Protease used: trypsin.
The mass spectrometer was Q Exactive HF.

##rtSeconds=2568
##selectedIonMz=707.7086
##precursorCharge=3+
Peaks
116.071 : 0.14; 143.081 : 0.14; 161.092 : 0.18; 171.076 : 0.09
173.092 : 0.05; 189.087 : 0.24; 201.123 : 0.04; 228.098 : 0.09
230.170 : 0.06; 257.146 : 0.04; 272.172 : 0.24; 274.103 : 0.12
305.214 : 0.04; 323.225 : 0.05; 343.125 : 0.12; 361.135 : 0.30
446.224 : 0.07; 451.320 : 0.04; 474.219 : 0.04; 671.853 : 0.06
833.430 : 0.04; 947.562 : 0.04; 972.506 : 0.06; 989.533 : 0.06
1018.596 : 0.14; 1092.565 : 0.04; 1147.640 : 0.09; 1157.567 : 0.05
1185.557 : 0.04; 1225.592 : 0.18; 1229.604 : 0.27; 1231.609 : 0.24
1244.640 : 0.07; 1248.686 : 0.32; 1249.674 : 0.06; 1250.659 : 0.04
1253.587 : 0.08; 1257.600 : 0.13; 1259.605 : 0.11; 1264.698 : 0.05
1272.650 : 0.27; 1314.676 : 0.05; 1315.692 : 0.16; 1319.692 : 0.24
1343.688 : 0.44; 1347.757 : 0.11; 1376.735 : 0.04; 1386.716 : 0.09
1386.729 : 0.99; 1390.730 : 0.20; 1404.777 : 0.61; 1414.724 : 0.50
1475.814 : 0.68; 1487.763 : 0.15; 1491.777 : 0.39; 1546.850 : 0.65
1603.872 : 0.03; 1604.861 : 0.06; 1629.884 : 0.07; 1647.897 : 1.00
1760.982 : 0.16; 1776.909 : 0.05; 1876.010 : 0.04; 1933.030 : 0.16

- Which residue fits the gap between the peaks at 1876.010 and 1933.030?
  That is a gap of 57.020, so it matches glycine (G) (residue mass 57.021).

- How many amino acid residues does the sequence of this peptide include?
  18 amino acid residues.

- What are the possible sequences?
  STGDITAAGVTEANK(tmtpro)EPR
Probability correct: 0.99

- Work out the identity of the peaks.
  * 143.081 = int AA
* 161.092 = a2
* 171.076 = b2-H2O
* 173.092 = int TA
* 189.087 = b2
* 201.123 = int VT
* 228.098 = b3-H2O
* 272.172 = y2
* 274.103 = int TGD
* 305.214 = intact tag
* 343.125 = b4-H2O
* 361.135 = b4
* 446.224 = a5
* 474.219 = b5
* 947.562 = y5
* 1018.596 = y6
* 1147.640 = y7
* 1248.686 = y8
* 1347.757 = y9
* 1404.777 = y10
* 1475.814 = y11
* 1546.850 = y12
* 1629.884 = y13-H2O
* 1647.897 = y13
* 1760.982 = y14
* 1876.010 = y15
* 1933.030 = y16

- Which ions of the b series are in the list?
  b2, b4 and b5.

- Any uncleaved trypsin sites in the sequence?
  Yes, 1: after K15.

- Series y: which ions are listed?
  y2, y5, y6, y7, y8, y9, y10, y11, y12, y13, y14, y15 and y16.

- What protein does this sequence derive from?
  Tight junction protein 2 (Tjp2, A0ABK0LFN1), residues 509 to 526; number of other genes with the same peptide: 2.